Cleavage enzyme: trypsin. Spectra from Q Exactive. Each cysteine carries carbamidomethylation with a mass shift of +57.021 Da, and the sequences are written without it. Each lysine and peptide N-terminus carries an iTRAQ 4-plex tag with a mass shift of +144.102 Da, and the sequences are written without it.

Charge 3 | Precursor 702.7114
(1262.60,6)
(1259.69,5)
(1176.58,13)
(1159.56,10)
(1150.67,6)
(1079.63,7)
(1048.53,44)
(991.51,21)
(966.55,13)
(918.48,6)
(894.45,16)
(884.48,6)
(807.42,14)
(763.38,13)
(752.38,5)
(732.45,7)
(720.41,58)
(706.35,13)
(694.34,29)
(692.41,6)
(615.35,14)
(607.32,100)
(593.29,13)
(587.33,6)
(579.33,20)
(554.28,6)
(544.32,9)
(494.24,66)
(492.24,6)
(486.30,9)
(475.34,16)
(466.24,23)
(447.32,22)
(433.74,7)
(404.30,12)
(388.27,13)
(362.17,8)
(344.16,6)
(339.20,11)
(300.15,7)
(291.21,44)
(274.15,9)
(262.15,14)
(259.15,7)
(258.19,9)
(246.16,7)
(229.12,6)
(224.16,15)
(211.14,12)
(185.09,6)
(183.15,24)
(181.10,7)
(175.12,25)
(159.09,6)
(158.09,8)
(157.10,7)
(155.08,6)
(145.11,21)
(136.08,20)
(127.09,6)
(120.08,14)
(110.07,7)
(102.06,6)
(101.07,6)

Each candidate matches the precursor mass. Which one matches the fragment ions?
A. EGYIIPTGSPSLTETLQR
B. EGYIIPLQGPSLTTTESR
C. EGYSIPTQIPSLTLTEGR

Option B: EGYIIPLQGPSLTTTESR. Ion matches (b and y): 5 for A, 14 for B and 4 for C.

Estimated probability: 99%
Fragment assignments: {"y(1)": 175.12, "y(2)": 262.15, "y(4)": 492.24, "y(5)": 593.29, "y(6)": 694.34, "y(7)": 807.42, "y(8)": 894.45, "y(9)": 991.51, "y(10)": 1048.53, "y(11)": 1176.58, "b(1)": 274.15, "b(3)": 494.24, "b(4)": 607.32, "b(5)": 720.41, "y(1)-NH3": 158.09, "y(11)-NH3": 1159.56, "a(1)": 246.16, "a(3)": 466.24, "a(4)": 579.33, "a(5)": 692.41, "internal GP-CO": 127.09, "internal GP": 155.08, "internal PS-CO": 157.10, "internal IP-CO": 183.15, "internal PS": 185.09, "internal IP": 211.14, "internal PLQ": 339.20, "Q immonium": 101.07, "E immonium": 102.06, "Y immonium": 136.08, "tag ion": 145.11}